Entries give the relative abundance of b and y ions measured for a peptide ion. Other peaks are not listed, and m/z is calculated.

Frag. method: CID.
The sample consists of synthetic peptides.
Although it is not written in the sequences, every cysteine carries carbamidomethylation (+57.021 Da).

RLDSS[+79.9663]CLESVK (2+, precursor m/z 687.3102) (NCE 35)
[246.181,9.0] [y2]
[270.192,23.0] [b2]
[333.213,58.0] [y3]
[368.189,6.0] [y6(2+)]
[385.219,100.0] [b3]
[400.144,3.0] [b6(2+)]
[456.686,2.0] [b7(2+)]
[462.256,37.0] [y4]
[472.251,15.0] [b4]
[495.204,5.0] [y8(2+)]
[521.207,8.0] [b8(2+)]
[552.718,3.0] [y9(2+)]
[564.723,12.0] [b9(2+)]
[575.340,18.0] [y5]
[614.257,10.0] [b10(2+)]
[735.371,54.0] [y6]
[799.280,3.0] [b6]
[902.369,6.0] [y7]
[912.365,22.0] [b7]
[989.401,33.0] [y8]
[1041.407,59.0] [b8]
[1104.428,12.0] [y9]
[1128.439,5.0] [b9]
[1217.512,2.0] [y10]
[1227.508,18.0] [b10]

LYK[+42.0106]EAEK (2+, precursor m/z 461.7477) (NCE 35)
[147.113,5.0] [y1]
[276.155,4.0] [y2]
[277.155,18.0] [b2]
[323.674,4.0] [y5(2+)]
[347.193,6.0] [y3]
[388.695,2.0] [b6(2+)]
[405.206,13.0] [y6(2+)]
[447.260,14.0] [b3]
[476.235,16.0] [y4]
[576.303,4.0] [b4]
[646.341,100.0] [y5]
[647.340,29.0] [b5]
[776.383,8.0] [b6]
[809.404,15.0] [y6]

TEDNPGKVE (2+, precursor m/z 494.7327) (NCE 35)
[148.060,15.0] [y1]
[231.098,40.0] [b2]
[247.129,39.0] [y2]
[346.124,19.0] [b3]
[371.672,5.0] [b7(2+)]
[375.224,12.0] [y3]
[379.688,3.0] [y7(2+)]
[421.206,24.0] [b8(2+)]
[432.245,14.0] [y4]
[444.209,3.0] [y8(2+)]
[460.167,57.0] [b4]
[529.298,100.0] [y5]
[557.220,3.0] [b5]
[614.242,10.0] [b6]
[643.341,29.0] [y6]
[742.337,53.0] [b7]
[758.368,100.0] [y7]
[841.405,69.0] [b8]
[887.411,2.0] [y8]

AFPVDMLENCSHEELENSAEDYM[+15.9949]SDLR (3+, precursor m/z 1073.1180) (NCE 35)
[403.230,2.4] [y3]
[415.234,2.4] [b4]
[490.262,16.7] [y4]
[530.261,4.8] [b5]
[558.237,4.8] [y9(2+)]
[601.753,4.8] [y10(2+)]
[637.297,23.8] [y5]
[658.775,4.8] [y11(2+)]
[661.301,7.1] [b6]
[723.296,9.5] [y12(2+)]
[765.821,4.8] [b13(2+)]
[774.385,9.5] [b7]
[779.838,16.7] [y13(2+)]
[800.361,33.3] [y6]
[830.343,19.1] [b14(2+)]
[844.359,7.1] [y14(2+)]
[886.885,21.4] [b15(2+)]
[903.428,9.5] [b8]
[908.881,7.1] [y15(2+)]
[915.388,69.1] [y7]
[951.406,40.5] [b16(2+)]
[977.410,11.9] [y16(2+)]
[1008.427,50.0] [b17(2+)]
[1017.471,9.5] [b9]
[1020.926,23.8] [y17(2+)]
[1044.430,100.0] [y8]
[1051.943,95.2] [b18(2+)]
[1087.462,7.1] [b19(2+)]
[1100.942,19.1] [y18(2+)]
[1115.467,50.0] [y9]
[1151.983,38.1] [b20(2+)]
[1157.963,31.0] [y19(2+)]
[1177.502,9.5] [b10]
[1202.499,42.9] [y10]
[1209.497,31.0] [b21(2+)]
[1222.484,11.9] [y20(2+)]
[1264.534,2.4] [b11]
[1279.026,16.7] [y21(2+)]
[1291.028,26.2] [b22(2+)]
[1316.542,42.9] [y11]
[1344.547,28.6] [y22(2+)]
[1364.546,23.8] [b23(2+)]
[1401.593,19.1] [b12]
[1408.062,4.8] [b24(2+)]
[1445.585,16.7] [y12]
[1451.594,7.1] [y24(2+)]
[1465.576,23.8] [b25(2+)]
[1500.121,78.6] [y25(2+)]
[1522.118,16.7] [b26(2+)]
[1530.635,7.1] [b13]
[1558.669,9.5] [y13]
[1659.678,14.3] [b14]
[1772.762,7.1] [b15]
[1901.804,7.1] [b16]

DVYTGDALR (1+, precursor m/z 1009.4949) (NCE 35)
[359.240,28.0] [y3]
[474.267,2.0] [y4]
[531.289,1.0] [y5]
[632.336,2.0] [y6]
[651.262,1.0] [b6]
[722.299,3.0] [b7]
[795.400,5.0] [y7]
[835.383,25.0] [b8]
[894.468,100.0] [y8]

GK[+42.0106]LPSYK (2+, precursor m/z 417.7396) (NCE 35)
[147.113,4.0] [y1]
[228.134,59.0] [b2]
[310.176,2.0] [y2]
[341.218,45.0] [b3]
[389.229,10.0] [y6(2+)]
[397.208,4.0] [y3]
[438.271,2.0] [b4]
[494.261,80.0] [y4]
[607.345,100.0] [y5]
[688.366,6.0] [b6]

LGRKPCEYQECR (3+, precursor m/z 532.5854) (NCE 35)
[171.113,1.0] [b2]
[175.119,7.0] [y1]
[276.684,4.0] [b5(2+)]
[296.629,3.0] [y4(2+)]
[327.214,15.0] [b3]
[335.150,73.0] [y2]
[356.700,9.0] [b6(2+)]
[378.161,7.0] [y5(2+)]
[421.221,43.0] [b7(2+)]
[455.309,32.0] [b4]
[464.192,67.0] [y3]
[502.753,100.0] [b8(2+)]
[522.697,4.0] [y7(2+)]
[552.362,4.0] [b5]
[566.782,21.0] [b9(2+)]
[571.224,17.0] [y8(2+)]
[592.251,92.0] [y4]
[631.303,68.0] [b10(2+)]
[635.271,13.0] [y9(2+)]
[711.319,18.0] [b11(2+)]
[712.392,7.0] [b6]
[713.322,8.0] [y10(2+)]
[741.832,43.0] [y11(2+)]
[755.314,85.0] [y5]
[841.435,14.0] [b7]
[884.357,21.0] [y6]
[1004.498,5.0] [b8]
[1044.387,5.0] [y7]
[1141.440,2.0] [y8]

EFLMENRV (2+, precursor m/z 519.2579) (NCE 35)
[259.140,7.2] [y4(2+)]
[274.187,18.8] [y2]
[277.118,34.8] [b2]
[324.660,10.1] [y5(2+)]
[381.202,50.7] [y6(2+)]
[388.230,100.0] [y3]
[390.202,14.5] [b3]
[454.737,2.9] [y7(2+)]
[460.718,76.8] [b7(2+)]
[648.313,76.8] [y5]
[650.285,4.3] [b5]
[761.397,88.4] [y6]
[764.328,7.2] [b6]
[920.429,10.1] [b7]

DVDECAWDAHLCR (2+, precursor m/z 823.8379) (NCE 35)
[330.130,6.0] [b3]
[335.150,21.0] [y2]
[448.234,31.0] [y3]
[459.172,8.0] [b4]
[479.222,1.0] [y7(2+)]
[514.740,4.0] [y8(2+)]
[585.293,65.0] [y4]
[594.755,24.0] [y9(2+)]
[600.225,2.0] [b10(2+)]
[619.203,5.0] [b5]
[656.330,81.0] [y5]
[659.277,30.0] [y10(2+)]
[690.240,17.0] [b6]
[716.790,65.0] [y11(2+)]
[736.782,1.0] [b12(2+)]
[766.324,27.0] [y12(2+)]
[771.357,100.0] [y6]
[876.319,15.0] [b7]
[957.436,92.0] [y7]
[991.346,11.0] [b8]
[1028.473,64.0] [y8]
[1062.383,12.0] [b9]
[1188.504,31.0] [y9]
[1199.442,27.0] [b10]
[1312.526,23.0] [b11]
[1317.546,6.0] [y10]
[1432.573,7.0] [y11]
[1472.557,10.0] [b12]

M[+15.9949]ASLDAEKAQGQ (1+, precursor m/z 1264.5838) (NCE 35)
[403.194,1.0] [y4]
[531.289,24.0] [y5]
[534.223,5.0] [b5]
[605.260,3.0] [b6]
[660.331,13.0] [y6]
[731.368,57.0] [y7]
[734.303,14.0] [b7]
[846.395,17.0] [y8]
[862.398,22.0] [b8]
[933.435,65.0] [b9]
[959.479,10.0] [y9]
[1046.511,31.0] [y10]
[1061.493,100.0] [b10]
[1117.548,4.0] [y11]
[1118.515,46.0] [b11]

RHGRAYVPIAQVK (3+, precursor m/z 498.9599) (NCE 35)
[147.113,3.3] [y1]
[246.181,7.6] [y2]
[254.149,3.3] [b4(2+)]
[328.211,4.3] [y6(2+)]
[371.199,3.3] [b6(2+)]
[374.240,4.3] [y3]
[377.745,1.1] [y7(2+)]
[420.733,17.4] [b7(2+)]
[445.277,6.5] [y4]
[459.276,3.3] [y8(2+)]
[469.259,8.7] [b8(2+)]
[525.801,43.5] [b9(2+)]
[558.361,3.3] [y5]
[561.320,51.1] [b10(2+)]
[572.846,4.3] [y10(2+)]
[578.327,3.3] [b5]
[601.356,2.2] [y11(2+)]
[625.349,100.0] [b11(2+)]
[655.414,12.0] [y6]
[669.886,13.0] [y12(2+)]
[674.883,43.5] [b12(2+)]
[754.482,2.2] [y7]
[840.459,1.1] [b7]

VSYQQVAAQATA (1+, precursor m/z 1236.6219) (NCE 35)
[532.273,1.0] [y6]
[606.288,3.0] [b5]
[631.341,2.0] [y7]
[705.357,12.0] [b6]
[759.400,5.0] [y8]
[776.394,13.0] [b7]
[847.431,25.0] [b8]
[887.458,3.0] [y9]
[975.489,53.0] [b9]
[1046.526,100.0] [b10]
[1050.521,2.0] [y10]
[1147.574,48.0] [b11]

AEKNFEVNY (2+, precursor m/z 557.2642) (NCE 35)
[182.081,19.0] [y1]
[201.087,9.0] [b2]
[295.650,1.0] [b5(2+)]
[296.124,68.0] [y2]
[329.182,4.0] [b3]
[395.193,26.0] [y3]
[409.706,4.0] [b7(2+)]
[443.225,8.0] [b4]
[466.727,36.0] [b8(2+)]
[521.746,2.0] [y8(2+)]
[524.235,16.0] [y4]
[590.293,22.0] [b5]
[671.304,5.0] [y5]
[719.336,41.0] [b6]
[785.346,11.0] [y6]
[818.404,100.0] [b7]
[913.441,31.0] [y7]
[932.447,46.0] [b8]

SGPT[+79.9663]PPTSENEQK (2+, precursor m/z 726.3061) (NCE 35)
[275.171,3.0] [y2]
[404.214,1.0] [y3]
[423.128,13.0] [b4]
[466.720,1.0] [y8(2+)]
[515.246,7.0] [y9(2+)]
[518.257,8.0] [y4]
[605.753,28.0] [y10(2+)]
[647.299,6.0] [y5]
[654.279,28.0] [y11(2+)]
[682.790,5.0] [y12(2+)]
[718.281,26.0] [b7]
[734.332,5.0] [y6]
[835.379,2.0] [y7]
[932.432,11.0] [y8]
[934.355,2.0] [b9]
[1029.485,100.0] [y9]
[1177.441,2.0] [b11]
[1210.499,1.0] [y10]
[1305.500,3.0] [b12]